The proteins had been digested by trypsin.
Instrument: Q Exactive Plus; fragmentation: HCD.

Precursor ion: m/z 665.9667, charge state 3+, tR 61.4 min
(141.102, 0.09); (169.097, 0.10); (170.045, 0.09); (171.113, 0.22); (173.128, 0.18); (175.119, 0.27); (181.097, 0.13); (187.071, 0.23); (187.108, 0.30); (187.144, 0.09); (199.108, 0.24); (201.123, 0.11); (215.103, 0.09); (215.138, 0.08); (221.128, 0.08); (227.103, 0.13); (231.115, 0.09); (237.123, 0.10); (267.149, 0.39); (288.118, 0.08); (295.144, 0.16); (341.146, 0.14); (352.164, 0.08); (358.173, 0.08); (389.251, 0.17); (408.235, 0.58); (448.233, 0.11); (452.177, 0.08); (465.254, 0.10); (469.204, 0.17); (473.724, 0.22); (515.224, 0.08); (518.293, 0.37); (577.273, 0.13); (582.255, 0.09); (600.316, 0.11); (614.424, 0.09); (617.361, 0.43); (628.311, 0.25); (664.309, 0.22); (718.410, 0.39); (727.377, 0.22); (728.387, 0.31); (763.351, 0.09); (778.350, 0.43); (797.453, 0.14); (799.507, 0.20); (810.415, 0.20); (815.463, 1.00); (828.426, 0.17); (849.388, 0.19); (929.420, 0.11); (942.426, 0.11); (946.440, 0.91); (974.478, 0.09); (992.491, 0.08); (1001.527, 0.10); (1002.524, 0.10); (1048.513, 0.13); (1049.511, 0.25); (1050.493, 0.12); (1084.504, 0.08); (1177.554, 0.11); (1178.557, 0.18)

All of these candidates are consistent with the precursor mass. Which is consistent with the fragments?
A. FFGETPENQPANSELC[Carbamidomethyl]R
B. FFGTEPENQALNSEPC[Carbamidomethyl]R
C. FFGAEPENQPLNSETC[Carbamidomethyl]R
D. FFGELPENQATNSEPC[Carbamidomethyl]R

Choose A, FFGETPENQPANSELC[Carbamidomethyl]R.

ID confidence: very strong
Fragment ions:
m/z 175.119: y1
m/z 448.233: y3
m/z 577.273: y4
m/z 664.309: y5
m/z 778.350: y6
m/z 849.388: y7
m/z 946.440: y8
m/z 473.724: y8++
m/z 295.144: b2
m/z 352.164: b3
m/z 582.255: b5
m/z 929.420: y8-NH3
m/z 267.149: a2
m/z 288.118: int GET
m/z 341.146: int PEN
m/z 469.204: int PENQ